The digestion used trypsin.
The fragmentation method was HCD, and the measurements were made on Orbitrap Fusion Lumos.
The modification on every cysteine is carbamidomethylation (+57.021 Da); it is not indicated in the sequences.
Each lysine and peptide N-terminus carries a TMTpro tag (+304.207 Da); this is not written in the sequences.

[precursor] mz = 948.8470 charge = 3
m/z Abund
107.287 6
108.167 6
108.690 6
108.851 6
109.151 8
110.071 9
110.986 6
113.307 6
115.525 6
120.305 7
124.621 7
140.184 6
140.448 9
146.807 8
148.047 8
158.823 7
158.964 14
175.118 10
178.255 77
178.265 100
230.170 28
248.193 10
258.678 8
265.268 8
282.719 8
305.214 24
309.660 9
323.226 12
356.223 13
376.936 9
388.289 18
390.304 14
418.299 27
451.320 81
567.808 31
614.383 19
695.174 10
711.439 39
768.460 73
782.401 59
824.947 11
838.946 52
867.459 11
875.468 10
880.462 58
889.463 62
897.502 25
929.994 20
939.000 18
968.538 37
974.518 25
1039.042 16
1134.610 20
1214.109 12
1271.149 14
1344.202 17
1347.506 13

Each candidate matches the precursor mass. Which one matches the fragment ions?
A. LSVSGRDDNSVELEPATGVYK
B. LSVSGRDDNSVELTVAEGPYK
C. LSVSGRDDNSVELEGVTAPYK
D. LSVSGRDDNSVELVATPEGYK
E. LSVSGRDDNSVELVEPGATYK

Chosen: B (LSVSGRDDNSVELTVAEGPYK).

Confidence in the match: 0.99
Peaks accounted for: 451.320 -> y1, 768.460 -> y4, 889.463 -> b14 2+, 782.401 -> b12 2+, 838.946 -> b13 2+, 711.439 -> y3, 968.538 -> y6, 567.808 -> b8 2+, 418.299 -> b1, 974.518 -> b16 2+, 897.502 -> y5, 305.214 -> tag ion, 1134.610 -> b8, 929.994 -> b15-H2O 2+, 614.383 -> y2, 939.000 -> b15 2+, 1039.042 -> b17 2+, 390.304 -> a1, 356.223 -> y3 2+, 1214.109 -> y20 2+